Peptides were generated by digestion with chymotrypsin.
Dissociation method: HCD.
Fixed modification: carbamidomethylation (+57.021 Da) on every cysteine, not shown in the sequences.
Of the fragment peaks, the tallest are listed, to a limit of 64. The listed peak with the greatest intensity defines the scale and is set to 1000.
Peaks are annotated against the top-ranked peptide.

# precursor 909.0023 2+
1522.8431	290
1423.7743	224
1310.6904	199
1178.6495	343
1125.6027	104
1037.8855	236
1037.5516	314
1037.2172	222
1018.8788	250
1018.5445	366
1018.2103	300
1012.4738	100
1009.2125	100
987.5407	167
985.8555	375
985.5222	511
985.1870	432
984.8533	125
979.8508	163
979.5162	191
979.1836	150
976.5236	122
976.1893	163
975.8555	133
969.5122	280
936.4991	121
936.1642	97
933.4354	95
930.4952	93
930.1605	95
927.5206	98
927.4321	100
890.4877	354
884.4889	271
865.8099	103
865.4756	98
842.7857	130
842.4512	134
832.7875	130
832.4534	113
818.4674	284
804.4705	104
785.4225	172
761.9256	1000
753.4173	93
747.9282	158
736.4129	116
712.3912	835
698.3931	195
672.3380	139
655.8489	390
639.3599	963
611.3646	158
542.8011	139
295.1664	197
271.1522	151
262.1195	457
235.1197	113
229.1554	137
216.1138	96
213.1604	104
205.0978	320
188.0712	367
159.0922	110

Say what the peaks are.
[(295.17, "y2+"), (927.52, "y8+"), (1178.65, "y11+"), (271.15, "b2+"), (639.36, "b6+"), (736.41, "b7+"), (890.49, "b9+"), (987.54, "b10+"), (542.80, "b11++"), (1310.69, "b13+"), (655.85, "b13++"), (1423.77, "b14+"), (712.39, "b14++"), (1522.84, "b15+"), (761.93, "b15++"), (818.47, "b16++"), (753.42, "b15-NH3++"), (611.36, "a6+"), (213.16, "internal IV")]

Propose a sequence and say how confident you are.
{"NRTGPLPPGPPPEIVIY": "very strong, 99%"}

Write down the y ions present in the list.
y2, y8 and y11.

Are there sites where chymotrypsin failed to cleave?
No missed cleavages.

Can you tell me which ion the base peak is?
The signal at m/z 761.9256 corresponds to b15++, namely the first 15 residues (NRTGPLPPGPPPEIV), charge 2+.